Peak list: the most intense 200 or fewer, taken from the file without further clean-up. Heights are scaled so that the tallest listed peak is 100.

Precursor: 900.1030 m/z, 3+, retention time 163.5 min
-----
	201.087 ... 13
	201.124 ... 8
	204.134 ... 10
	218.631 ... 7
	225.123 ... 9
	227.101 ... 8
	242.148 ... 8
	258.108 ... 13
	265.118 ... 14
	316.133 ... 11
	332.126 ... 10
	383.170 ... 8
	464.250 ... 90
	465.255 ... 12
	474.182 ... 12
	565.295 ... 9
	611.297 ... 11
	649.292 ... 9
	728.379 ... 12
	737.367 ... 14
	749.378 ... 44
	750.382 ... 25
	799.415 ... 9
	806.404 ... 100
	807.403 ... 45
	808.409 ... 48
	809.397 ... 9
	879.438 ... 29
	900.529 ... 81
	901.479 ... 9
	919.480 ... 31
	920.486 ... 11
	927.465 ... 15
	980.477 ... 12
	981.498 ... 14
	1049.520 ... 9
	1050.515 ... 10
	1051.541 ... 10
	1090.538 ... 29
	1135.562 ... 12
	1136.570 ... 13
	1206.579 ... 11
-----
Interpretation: VTN[Deamidated]GELLAQYMAEAASELGPSTPYGK
Match probability: 90%
Other candidates: none
Elemental formula: C118H184N28O42S
Precursor mass error: +1.0 ppm
Bond coverage: 13 of 25
From protein: Endophilin-B2 (Sh3glb2, Q8R3V5)
Residues: 88-113
Species: Mus musculus
What each peak is: 204.134 is y2, 464.250 is y4, 565.295 is y5, 749.378 is y7, 806.404 is y8, 919.480 is y9, 1135.562 is y11, 1206.579 is y12, 201.124 is b2, 728.379 is b7, 799.415 is b8, 927.465 is b9, 1090.538 is b10, 201.087 is internal AE, 332.126 is internal MAE, 465.255 is y4 13C, 750.382 is y7 13C, 807.403 is y8 13C, 920.486 is y9 13C, 1136.570 is y11 13C

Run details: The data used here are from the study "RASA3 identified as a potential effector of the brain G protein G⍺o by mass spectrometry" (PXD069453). The sample is from Mus musculus. Experimental condition: material: whole brain lysate immunoprecipitate; treatment: control IgG IP; extract: gel plug in-gel tryptic digest. Protease used: trypsin. The peptides were measured on Q Exactive Plus.